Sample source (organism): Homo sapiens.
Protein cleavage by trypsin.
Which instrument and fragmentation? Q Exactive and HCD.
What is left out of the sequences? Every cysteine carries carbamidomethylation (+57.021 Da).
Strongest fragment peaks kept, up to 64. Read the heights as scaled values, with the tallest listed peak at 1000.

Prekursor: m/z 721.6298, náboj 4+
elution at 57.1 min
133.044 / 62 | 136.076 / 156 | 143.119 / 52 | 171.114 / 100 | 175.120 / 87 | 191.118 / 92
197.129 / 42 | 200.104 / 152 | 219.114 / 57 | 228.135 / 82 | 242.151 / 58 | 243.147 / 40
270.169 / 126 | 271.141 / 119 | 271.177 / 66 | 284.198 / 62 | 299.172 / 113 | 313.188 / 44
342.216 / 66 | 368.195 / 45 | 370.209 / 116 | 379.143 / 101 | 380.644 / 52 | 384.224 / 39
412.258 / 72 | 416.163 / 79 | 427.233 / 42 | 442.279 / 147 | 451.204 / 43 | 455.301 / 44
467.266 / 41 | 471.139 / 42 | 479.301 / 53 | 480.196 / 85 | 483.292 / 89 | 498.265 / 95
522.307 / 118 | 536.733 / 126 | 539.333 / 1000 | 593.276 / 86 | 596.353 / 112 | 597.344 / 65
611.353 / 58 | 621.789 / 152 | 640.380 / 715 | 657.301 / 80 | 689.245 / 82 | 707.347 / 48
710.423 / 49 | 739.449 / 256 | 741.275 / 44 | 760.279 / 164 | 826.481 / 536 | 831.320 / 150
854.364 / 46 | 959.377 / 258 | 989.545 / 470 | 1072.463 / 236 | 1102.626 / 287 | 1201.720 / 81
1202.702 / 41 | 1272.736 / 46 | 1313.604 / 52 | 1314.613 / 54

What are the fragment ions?
175.120 y1, 442.279 y4, 539.333 y5, 270.169 y5²⁺, 640.380 y6, 739.449 y7, 826.481 y8, 989.545 y9, 1102.626 y10, 1272.736 y12, 219.114 b2, 379.143 b3, 689.245 b5, 760.279 b6, 831.320 b7, 959.377 b8, 1072.463 b9, 1313.604 b12, 522.307 y5-NH3, 191.118 a2, 143.119 int LG-CO, 171.114 int LG, 200.104 int AQ, 228.135 int GAV, 242.151 int QL, 271.141 int AAQ, 284.198 int LLG, 299.172 int GAVA, 313.188 int AQL, 384.224 int AAQL, 412.258 int QLLG, 471.139 int CYM(ox), 133.044 immonium C(cam), 136.076 immonium Y, 1314.613 b12 13C

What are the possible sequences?
AFCYM(ox)AAQLLGAVAGAAVLYSVTPPAVR
Probability: 99%
Next best: n/a